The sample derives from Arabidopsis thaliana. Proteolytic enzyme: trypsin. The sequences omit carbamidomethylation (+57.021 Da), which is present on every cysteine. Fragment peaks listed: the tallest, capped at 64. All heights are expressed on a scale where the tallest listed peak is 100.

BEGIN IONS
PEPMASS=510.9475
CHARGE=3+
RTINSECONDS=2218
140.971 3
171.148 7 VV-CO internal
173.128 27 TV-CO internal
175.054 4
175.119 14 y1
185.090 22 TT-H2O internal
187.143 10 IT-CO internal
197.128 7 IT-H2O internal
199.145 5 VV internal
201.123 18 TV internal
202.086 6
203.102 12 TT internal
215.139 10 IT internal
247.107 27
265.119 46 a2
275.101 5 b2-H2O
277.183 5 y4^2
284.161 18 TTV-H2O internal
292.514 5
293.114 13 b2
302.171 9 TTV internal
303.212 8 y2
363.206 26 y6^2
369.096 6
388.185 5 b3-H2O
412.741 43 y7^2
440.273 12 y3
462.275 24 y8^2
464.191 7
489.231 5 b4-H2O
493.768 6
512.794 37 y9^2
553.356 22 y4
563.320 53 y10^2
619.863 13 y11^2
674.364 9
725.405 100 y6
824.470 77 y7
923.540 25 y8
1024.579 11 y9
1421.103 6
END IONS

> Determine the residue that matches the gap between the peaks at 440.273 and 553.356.
The gap comes to 113.083. The residue that fits is leucine or isoleucine (L/I), residue mass 113.084.

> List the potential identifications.
EYITTVVGDIHKR (99%)